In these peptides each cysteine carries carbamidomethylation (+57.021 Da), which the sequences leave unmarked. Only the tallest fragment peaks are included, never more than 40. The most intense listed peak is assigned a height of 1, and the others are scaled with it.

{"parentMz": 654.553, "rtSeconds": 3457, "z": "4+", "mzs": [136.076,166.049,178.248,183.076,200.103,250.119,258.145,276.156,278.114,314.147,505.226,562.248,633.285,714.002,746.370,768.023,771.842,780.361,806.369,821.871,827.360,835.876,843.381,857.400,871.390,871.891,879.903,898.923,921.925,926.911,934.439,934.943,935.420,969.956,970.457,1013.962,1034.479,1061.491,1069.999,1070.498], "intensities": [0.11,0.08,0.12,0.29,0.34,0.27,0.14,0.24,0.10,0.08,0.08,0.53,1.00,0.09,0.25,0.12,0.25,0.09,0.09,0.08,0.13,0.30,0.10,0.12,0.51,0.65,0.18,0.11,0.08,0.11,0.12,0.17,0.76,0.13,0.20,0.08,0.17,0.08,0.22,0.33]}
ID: AQNYAEAANLLQSTLDQLAGNDEK + a calcium ion in place of two protons (+37.947 Da) (site open) [0.90]
Observed mass: 2614.183 Da
Identified fragments:
mz,ion
633.285,y6
562.248,y5
200.103,b2
1070.498,y20++ isotope
183.076,b2-NH3
250.119,internal NY-CO
746.370,y7
276.156,y2
1069.999,y20++
970.457,y18++ isotope
934.943,y17++ isotope
1034.479,y19++
258.145,y2-H2O
969.956,y18++
934.439,y17++
857.400,y8-NH3
136.076,imm Y
898.923,y16++
278.114,internal NY
314.147,b3
505.226,y4
1061.491,y20-NH3++

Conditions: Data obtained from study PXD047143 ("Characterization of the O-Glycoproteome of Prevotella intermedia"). In terms of species, the sample is from Prevotella intermedia ATCC 25611 = DSM 20706. The peptides come from proteins digested with trypsin. Note that the instrument was Orbitrap Fusion Lumos.